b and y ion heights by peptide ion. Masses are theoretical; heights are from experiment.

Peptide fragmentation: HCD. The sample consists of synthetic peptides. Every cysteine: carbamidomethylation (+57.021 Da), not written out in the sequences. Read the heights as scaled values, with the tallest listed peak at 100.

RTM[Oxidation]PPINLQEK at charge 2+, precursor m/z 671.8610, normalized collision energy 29
147.113   54 = y1, 276.155   63 = y2, 404.214   37 = y3, 405.191   54 = b3, 413.716   29 = b7++, 470.258   68 = b8++, 517.298   22 = y4, 598.808   20 = b10++,
599.297   10 = b5, 631.341   76 = y5, 712.381   51 = b6, 826.424   100 = b7, 938.531   29 = y8, 939.508   90 = b8, 1067.567   71 = b9, 1196.609   56 = b10

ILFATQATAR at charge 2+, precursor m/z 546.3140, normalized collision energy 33
175.119   5 = y1, 227.175   43 = b2, 246.156   2 = y2, 324.177   3 = y6++, 347.204   5 = y3, 374.244   7 = b3, 418.241   14 = y4, 433.230   2 = y8++,
445.281   1 = b4, 546.299   16 = y5, 647.347   36 = y6, 718.384   46 = y7, 865.453   100 = y8, 978.537   11 = y9

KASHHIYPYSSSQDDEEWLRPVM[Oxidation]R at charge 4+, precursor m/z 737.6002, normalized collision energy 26
175.119   14 = y1, 281.148   10 = b5++, 337.690   24 = b6++, 419.222   62 = b7++, 424.230   5 = b4, 467.748   19 = b8++, 549.280   33 = b9++, 551.795   5 = y8++,
561.289   14 = b5, 592.796   19 = b10++, 616.316   14 = y9++, 636.312   5 = b11++, 673.830   10 = y10++, 674.377   29 = y5, 679.828   10 = b12++, 704.321   100 = y17+++,
731.343   62 = y11++, 758.676   33 = y18+++, 795.372   19 = y12++, 837.437   52 = b7, 838.888   38 = y13++, 882.404   38 = y14++, 925.921   67 = y15++, 1007.452   24 = y16++,
1055.979   62 = y17++, 1137.509   10 = y18++

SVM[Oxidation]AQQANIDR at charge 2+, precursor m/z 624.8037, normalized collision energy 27
175.119   19 = y1, 187.108   31 = b2, 290.146   25 = y2, 334.143   55 = b3, 403.230   14 = y3, 405.180   19 = b4, 422.717   5 = y7++, 517.273   30 = y4,
531.753   100 = y9++, 533.239   11 = b5, 581.288   5 = y10++, 588.310   49 = y5, 661.297   6 = b6, 716.369   52 = y6, 732.334   4 = b7, 844.427   37 = y7,
846.377   1 = b8, 915.464   57 = y8, 959.461   2 = b9, 1062.500   23 = y9

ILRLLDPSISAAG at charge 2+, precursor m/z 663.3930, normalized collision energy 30
147.076   38 = y2, 218.114   10 = y3, 227.175   6 = b2, 305.146   11 = y4, 362.739   2 = b6++, 383.277   6 = b3, 411.266   10 = b7++, 418.230   2 = y5,
454.782   27 = b8++, 496.361   4 = b4, 511.324   18 = b9++, 554.840   31 = b10++, 590.358   8 = b11++, 602.314   12 = y7, 609.445   33 = b5, 625.877   6 = b12++,
717.341   2 = y8, 724.472   100 = b6, 821.524   4 = b7, 908.556   61 = b8, 1021.640   37 = b9, 1099.611   2 = y11, 1108.672   16 = b10, 1179.710   13 = b11

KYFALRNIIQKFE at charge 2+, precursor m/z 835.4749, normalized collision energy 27
148.060   3 = y1, 292.166   4 = b2, 295.129   13 = y2, 423.224   30 = y3, 439.234   3 = b3, 503.795   4 = b8++, 510.271   2 = b4, 551.282   13 = y4,
560.337   5 = b9++, 616.362   2 = y10++, 623.355   3 = b5, 624.367   29 = b10++, 664.366   5 = y5, 688.414   95 = b11++, 689.896   8 = y11++, 761.948   100 = b12++,
771.427   12 = y12++, 779.456   3 = b6, 891.493   1 = y7, 893.499   2 = b7, 1006.583   8 = b8, 1047.595   3 = y8, 1119.667   29 = b9, 1160.679   2 = y9,
1231.716   3 = y10, 1247.726   23 = b10, 1378.784   3 = y11

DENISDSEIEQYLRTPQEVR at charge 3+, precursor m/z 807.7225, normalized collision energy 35
175.119   17 = y1, 245.077   49 = b2, 274.187   22 = y2, 359.120   48 = b3, 443.249   1 = y7++, 472.204   5 = b4, 581.322   3 = y9++, 628.341   7 = y5,
645.352   12 = y10++, 709.873   8 = y11++, 729.389   5 = y6, 766.415   14 = y12++, 830.936   5 = y13++, 874.452   38 = y14++, 931.966   24 = y15++, 975.482   100 = y16++,
1032.024   14 = y17++, 1089.045   10 = y18++

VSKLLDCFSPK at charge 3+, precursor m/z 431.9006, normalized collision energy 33
147.113   19 = y1, 187.108   7 = b2, 239.637   1 = y4++, 244.166   100 = y2, 271.189   1 = b5++, 315.203   3 = b3, 319.652   4 = y5++, 328.703   2 = b6++,
331.198   54 = y3, 428.287   8 = b4, 478.266   23 = y4, 541.371   3 = b5, 554.297   22 = y9++, 597.813   32 = y10++, 638.297   47 = y5, 656.398   3 = b6,
753.324   54 = y6, 816.428   1 = b7, 866.408   84 = y7, 963.497   1 = b8, 979.492   99 = y8

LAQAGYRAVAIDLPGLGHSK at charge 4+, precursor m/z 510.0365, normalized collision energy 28
147.113   9 = y1, 185.128   26 = b2, 234.145   2 = y2, 313.187   9 = b3, 348.195   100 = y7++, 371.204   4 = y3, 384.224   5 = b4, 404.737   14 = y8++,
428.225   10 = y4, 462.251   6 = y9++, 465.761   5 = b9++, 501.280   14 = b10++, 518.793   2 = y10++, 541.309   5 = y5, 554.311   2 = y11++, 557.822   3 = b11++,
575.653   7 = y17+++, 598.331   29 = y6, 604.309   5 = b6, 615.336   16 = b12++, 618.339   12 = y18+++, 642.018   6 = y19+++, 695.383   99 = y7, 808.468   5 = y8,
827.457   8 = y16++, 831.447   2 = b8, 862.976   8 = y17++, 923.495   8 = y9, 930.516   6 = b9, 1001.553   7 = b10, 1229.664   13 = b12

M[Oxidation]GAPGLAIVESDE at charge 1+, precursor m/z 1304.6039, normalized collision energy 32
148.060   8 = y1, 205.064   72 = b2, 263.087   8 = y2, 276.101   76 = b3, 350.119   12 = y3, 373.154   3 = b4, 430.175   15 = b5, 479.162   8 = y4,
543.260   57 = b6, 578.230   9 = y5, 614.297   100 = b7, 691.314   4 = y6, 727.381   43 = b8, 826.449   12 = b9, 875.436   1 = y8, 955.492   3 = b10,
1029.510   40 = y10, 1100.547   2 = y11

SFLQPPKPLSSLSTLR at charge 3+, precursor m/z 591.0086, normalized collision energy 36
175.119   12 = y1, 235.108   56 = b2, 288.203   2 = y2, 348.192   12 = b3, 389.251   3 = y3, 476.283   17 = y4, 487.287   10 = y9++, 551.335   12 = y10++,
589.367   6 = y5, 599.861   8 = y11++, 648.388   100 = y12++, 676.399   10 = y6, 763.431   20 = y7, 876.515   9 = y8, 973.568   86 = y9, 1101.663   10 = y10,
1198.715   20 = y11, 1295.768   5 = y12

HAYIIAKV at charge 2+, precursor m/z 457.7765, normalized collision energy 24
118.086   6 = y1, 209.103   41 = b2, 246.181   30 = y2, 299.671   2 = b5++, 317.218   15 = y3, 335.190   2 = b6++, 372.167   15 = b3, 399.237   12 = b7++,
430.302   6 = y4, 485.251   28 = b4, 543.386   5 = y5, 598.335   51 = b5, 669.372   100 = b6, 706.450   31 = y6, 777.487   20 = y7, 797.467   4 = b7

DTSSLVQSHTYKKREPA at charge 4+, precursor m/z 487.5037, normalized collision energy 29
187.108   4 = y2, 217.082   35 = b2, 406.219   2 = y10+++, 446.256   2 = y7++, 448.905   7 = y11+++, 472.251   6 = y4, 481.928   36 = y12+++, 496.780   7 = y8++,
519.623   35 = y13+++, 548.634   46 = y14+++, 565.309   10 = y9++, 577.644   100 = y15+++, 600.346   5 = y5, 608.825   39 = y10++, 611.327   2 = y16+++, 672.855   75 = y11++,
722.389   92 = y12++, 778.931   32 = y13++, 822.447   7 = y14++, 891.505   2 = y7